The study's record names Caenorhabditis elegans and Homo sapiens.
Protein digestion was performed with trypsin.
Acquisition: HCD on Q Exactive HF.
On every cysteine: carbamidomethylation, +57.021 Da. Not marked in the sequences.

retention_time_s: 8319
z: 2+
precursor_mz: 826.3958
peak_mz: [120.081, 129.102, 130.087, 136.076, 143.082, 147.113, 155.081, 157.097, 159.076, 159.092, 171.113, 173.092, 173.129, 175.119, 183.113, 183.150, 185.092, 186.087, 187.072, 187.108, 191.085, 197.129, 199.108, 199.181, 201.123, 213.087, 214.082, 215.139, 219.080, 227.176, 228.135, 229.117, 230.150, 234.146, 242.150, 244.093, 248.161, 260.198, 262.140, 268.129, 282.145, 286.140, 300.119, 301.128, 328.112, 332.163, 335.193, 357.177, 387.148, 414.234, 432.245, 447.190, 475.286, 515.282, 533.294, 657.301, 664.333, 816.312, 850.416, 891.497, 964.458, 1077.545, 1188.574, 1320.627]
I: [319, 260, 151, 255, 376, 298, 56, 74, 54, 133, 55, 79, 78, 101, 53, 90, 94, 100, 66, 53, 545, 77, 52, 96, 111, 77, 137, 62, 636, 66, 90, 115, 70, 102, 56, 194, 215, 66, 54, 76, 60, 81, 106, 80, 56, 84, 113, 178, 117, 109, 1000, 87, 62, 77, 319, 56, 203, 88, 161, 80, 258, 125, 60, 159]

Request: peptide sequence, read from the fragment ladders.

With a charge of 2+, the precursor at m/z 826.3958 amounts to 1650.777 Da as a neutral molecule.

The y-ion series, read from the C-terminus, with a start of 19.018 (water plus a proton):
y1 147.113: +128.095 = K
y2 248.161: +101.048 = T
y3 335.193: +87.032 = S
y4 432.245: +97.052 = P
y5 533.294: +101.049 = T
y6 664.333: +131.039 = M
y7 850.416: +186.083 = W
y8 964.458: +114.042 = N
y9 1077.545: +113.087 = L/I
y11 1320.627: +243.082 = possibly D + Q, or E + N, or G + W
Delta (MH+ - last y): 331.16 = a gap that this step does not resolve

The b series is read from the N-terminus and starts from a proton (1.007):
b2 219.080: +218.073 = possibly A + M(+15.99), or M + S
b3 332.163: +113.083 = L/I
b4 447.190: +115.027 = D

Given the precursor mass, the b ion at 447.190 and the y ion at 1077.545 break bonds that are 128.06 apart: Q

Reading, N- to C-terminus: [218.073]LDQLNWMTPSTK (unresolved stretches are given as masses). L stands for leucine or isoleucine, which have the same mass.

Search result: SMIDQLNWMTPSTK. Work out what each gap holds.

218.073 Da is SM, whose residues add up to 218.073.
Its calculated mass is 1650.775 Da, and the precursor gives 1650.777.

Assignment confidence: 0.99
Ion assignments: {"y4": 432.245, "b2": 219.080, "a2": 191.085, "y5": 533.294, "y1": 147.113, "y1-H2O": 129.102, "y8": 964.458, "y2": 248.161, "y6": 664.333, "internal-DQ": 244.093, "internal-IDQ": 357.177, "y7": 850.416, "y11": 1320.627, "y1-NH3": 130.087, "immonium W": 159.092, "y9": 1077.545, "internal-ID": 229.117, "y3": 335.193, "internal-ID-CO": 201.123, "y4-H2O": 414.234, "internal-PS": 185.092, "internal-LN": 228.135, "b4": 447.190, "b3": 332.163, "internal-TPS": 286.140, "internal-NW": 301.128, "y5-H2O": 515.282, "internal-TPS-H2O": 268.129, "internal-PS-CO": 157.097, "y2-H2O": 230.150, "y10-NH3": 1188.574, "internal-QL": 242.150, "internal-TP-CO": 171.113, "internal-TP": 199.108}